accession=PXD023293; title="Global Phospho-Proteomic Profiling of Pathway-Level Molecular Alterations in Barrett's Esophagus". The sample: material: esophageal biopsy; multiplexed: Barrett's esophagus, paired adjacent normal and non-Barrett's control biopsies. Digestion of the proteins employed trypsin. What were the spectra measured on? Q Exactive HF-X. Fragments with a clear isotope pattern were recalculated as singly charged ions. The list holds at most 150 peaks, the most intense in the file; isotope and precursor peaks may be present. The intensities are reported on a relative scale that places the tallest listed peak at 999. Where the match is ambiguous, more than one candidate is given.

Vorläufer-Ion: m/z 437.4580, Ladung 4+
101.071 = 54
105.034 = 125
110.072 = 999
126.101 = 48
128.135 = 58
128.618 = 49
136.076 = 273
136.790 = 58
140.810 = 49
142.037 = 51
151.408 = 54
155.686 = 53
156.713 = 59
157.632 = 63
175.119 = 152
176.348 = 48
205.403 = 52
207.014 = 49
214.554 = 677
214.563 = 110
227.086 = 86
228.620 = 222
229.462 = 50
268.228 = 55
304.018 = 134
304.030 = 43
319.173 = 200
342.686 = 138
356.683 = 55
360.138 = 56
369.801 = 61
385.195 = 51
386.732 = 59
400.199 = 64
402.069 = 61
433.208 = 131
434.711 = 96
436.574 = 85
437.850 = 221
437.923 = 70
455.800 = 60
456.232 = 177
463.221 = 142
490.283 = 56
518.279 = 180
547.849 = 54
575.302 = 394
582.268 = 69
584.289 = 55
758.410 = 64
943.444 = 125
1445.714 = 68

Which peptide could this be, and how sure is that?
* [+229.1629]-GSGSGHSSGYGQHGSR 99%

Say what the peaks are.
110.07	imm(H)
575.30	b5
136.08	imm(Y)
228.62	y4++
319.17	y3
518.28	b4
456.23	y4
175.12	y1
463.22	b9-H2O++
943.44	b9
434.71	b8-H2O++
582.27	b11++
400.20	b7++
128.14	reporter
490.28	a4
584.29	y5
356.68	b6++
101.07	imm(Q)

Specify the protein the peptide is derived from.
Hornerin (HRNR, Q86YZ3), residues 248 to 263.

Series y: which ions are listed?
y1, y3, y4 and y5.